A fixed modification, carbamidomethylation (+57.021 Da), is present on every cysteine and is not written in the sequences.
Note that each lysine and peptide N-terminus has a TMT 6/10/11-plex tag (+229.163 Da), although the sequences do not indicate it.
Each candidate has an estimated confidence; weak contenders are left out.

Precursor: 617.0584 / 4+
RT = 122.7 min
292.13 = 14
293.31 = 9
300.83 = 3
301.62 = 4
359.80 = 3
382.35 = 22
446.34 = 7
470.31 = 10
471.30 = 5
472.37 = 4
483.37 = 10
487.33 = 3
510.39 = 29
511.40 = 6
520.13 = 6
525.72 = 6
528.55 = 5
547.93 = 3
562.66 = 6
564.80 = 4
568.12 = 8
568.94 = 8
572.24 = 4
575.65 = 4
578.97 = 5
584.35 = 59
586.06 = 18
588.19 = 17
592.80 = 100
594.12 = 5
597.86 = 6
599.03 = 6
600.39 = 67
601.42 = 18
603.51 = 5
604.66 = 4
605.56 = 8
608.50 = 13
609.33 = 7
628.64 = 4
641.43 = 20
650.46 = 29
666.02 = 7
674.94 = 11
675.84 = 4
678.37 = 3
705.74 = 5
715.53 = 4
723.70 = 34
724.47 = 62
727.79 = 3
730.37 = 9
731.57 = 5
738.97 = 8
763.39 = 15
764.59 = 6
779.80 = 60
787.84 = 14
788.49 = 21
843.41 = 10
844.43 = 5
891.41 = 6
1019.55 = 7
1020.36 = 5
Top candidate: QLEYQQFEDDKLS[Phospho]QR, 99%
Modified residues: phosphorylation on S13
Calculated monoisotopic mass: 2464.2041 Da
Precursor mass error: +0.2 ppm
Intensity explained: 48%
Bonds covered: 8 of 14
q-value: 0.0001
Stretches of unproven order: Q1-E3, D9-K11, S13-R15
Fragment annotation: 292.13 is y4++, 382.35 is b4++, 470.31 is y3, 510.39 is b6++, 586.06 is y7++, 592.80 is precursor-H3PO4++++, 600.39 is b3, 601.42 is b3 iso1, 641.43 is y8-H2O++, 650.46 is y8++, 674.94 is y9-H3PO4++, 723.70 is y9++, 738.97 is y10-H3PO4++, 763.39 is b4 or b10++, 787.84 is y10++, 891.41 is b5, 1019.55 is b6, 1020.36 is b6 iso1

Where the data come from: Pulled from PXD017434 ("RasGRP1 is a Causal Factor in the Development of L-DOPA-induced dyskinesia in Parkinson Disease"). Sample: Mus musculus. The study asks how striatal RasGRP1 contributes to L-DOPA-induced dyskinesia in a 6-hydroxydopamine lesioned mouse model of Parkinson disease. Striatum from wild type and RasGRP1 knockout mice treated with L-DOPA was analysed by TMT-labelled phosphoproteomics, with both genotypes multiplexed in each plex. Conditions of this sample: material: striatum; treatment: L-DOPA; extract: phosphopeptide enrichment (Fe-NTA). Protease for the digest: trypsin. How were the spectra acquired? On Orbitrap Fusion, using CID. Fragment masses are of low resolution, good to about 0.5 m/z.